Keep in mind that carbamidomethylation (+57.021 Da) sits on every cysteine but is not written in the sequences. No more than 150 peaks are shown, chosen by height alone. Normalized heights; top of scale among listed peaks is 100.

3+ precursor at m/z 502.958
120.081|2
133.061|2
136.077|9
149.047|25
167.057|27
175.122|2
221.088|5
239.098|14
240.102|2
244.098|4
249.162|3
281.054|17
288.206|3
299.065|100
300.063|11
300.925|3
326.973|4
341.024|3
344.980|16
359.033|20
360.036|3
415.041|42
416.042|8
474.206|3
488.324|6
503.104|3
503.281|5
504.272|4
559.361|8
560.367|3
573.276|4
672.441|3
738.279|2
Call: DQMVVVYLASLIR
Conf.: 90%
Mods: none
Elemental formula: C68H115N17O19S
Calculated mass: 1505.8276 Da
Protein's organism: Homo sapiens
Neutral mass: 1505.852 Da
Termini: one end was not made by the enzyme
Stretches of unproven order: D1-Q2, M3-V4, V6-Y7, S10-L11
Interpreted peaks: 136.077 immonium Y, 559.361 y5, 488.324 y4, 573.276 b5, 244.098 b2, 560.367 y5 iso1, 474.206 b4, 288.206 y2, 672.441 y6, 175.122 y1

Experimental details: Organism(s): Homo sapiens. Sample conditions: strain: HK-2; material: cells; treatment: sodium oxalate. The digest was prepared with trypsin. MS/MS on Q Exactive, fragmentation by HCD.